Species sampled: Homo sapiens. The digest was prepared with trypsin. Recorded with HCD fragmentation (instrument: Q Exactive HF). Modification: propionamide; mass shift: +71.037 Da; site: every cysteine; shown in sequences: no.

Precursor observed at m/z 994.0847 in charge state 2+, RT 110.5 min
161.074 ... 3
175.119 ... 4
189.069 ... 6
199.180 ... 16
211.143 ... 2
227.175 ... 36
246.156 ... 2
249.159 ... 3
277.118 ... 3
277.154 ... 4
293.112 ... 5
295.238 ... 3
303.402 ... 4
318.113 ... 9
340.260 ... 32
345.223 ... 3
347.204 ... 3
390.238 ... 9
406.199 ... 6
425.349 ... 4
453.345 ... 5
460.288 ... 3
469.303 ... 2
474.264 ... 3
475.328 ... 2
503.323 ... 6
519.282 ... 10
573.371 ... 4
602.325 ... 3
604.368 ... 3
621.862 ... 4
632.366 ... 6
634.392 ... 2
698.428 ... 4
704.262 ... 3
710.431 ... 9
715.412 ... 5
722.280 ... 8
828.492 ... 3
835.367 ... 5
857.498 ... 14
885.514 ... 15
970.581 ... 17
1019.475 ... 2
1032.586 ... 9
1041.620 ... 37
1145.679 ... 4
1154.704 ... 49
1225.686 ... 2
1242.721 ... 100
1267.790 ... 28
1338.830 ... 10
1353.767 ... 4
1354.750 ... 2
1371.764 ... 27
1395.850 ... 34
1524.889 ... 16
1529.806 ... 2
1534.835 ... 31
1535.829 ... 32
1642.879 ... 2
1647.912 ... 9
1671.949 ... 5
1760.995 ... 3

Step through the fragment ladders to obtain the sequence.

A precursor at m/z 994.0847 with charge 2+ means a neutral mass of 1986.155 Da.

y ions, from the C-terminus, starting at water plus a proton (19.018):
y1 175.119: +156.101 = R
y2 246.156: +71.037 = A
y3 345.223: +99.067 = V
y4 474.264: +129.041 = E
y5 602.325: +128.061 = Q
y6 715.412: +113.087 = L/I
y7 828.492: +113.080 = L/I
y8 885.514: +57.022 = G
y9 1032.586: +147.072 = F
y10 1145.679: +113.093 = L/I
y11 1242.721: +97.042 = P
y12 1371.764: +129.043 = E
y13 1534.835: +163.071 = Y
y14 1647.912: +113.077 = L/I
y15 1760.995: +113.083 = L/I
The last y ion falls 226.17 short of MH+, which corresponds to maybe L/I + L/I

b ladder, starting at 1.007 for a proton, read from the N-terminus:
b2 227.175: +226.168 = maybe L/I + L/I
b3 340.260: +113.085 = L/I
b4 453.345: +113.085 = L/I

What the steps support is <226.168>LLYEPLFGLLQEVAR; they leave the rest open. Any L could be I.

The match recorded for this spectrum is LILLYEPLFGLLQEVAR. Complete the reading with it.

The gap of 226.168 is LI, calculated 226.168.
Total: 1986.155 Da calculated, 1986.155 Da from the precursor.

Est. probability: 99%
Marked peaks:
175.119 → y_1
246.156 → y_2
345.223 → y_3
474.264 → y_4
602.325 → y_5
715.412 → y_6
828.492 → y_7
885.514 → y_8
1032.586 → y_9
1145.679 → y_10
1242.721 → y_11
621.862 → y_11++
1371.764 → y_12
1534.835 → y_13
1647.912 → y_14
1760.995 → y_15
227.175 → b_2
340.260 → b_3
453.345 → b_4
1225.686 → y_11-NH3
1353.767 → y_12-H2O
1354.750 → y_12-NH3
199.180 → a_2
425.349 → a_4
211.143 → int PL
249.159 → int LY-CO
277.154 → int LY
293.112 → int YE
390.238 → int LLY
406.199 → int LYE
503.323 → int ILLY
519.282 → int LLYE
1535.829 → y_13 isotope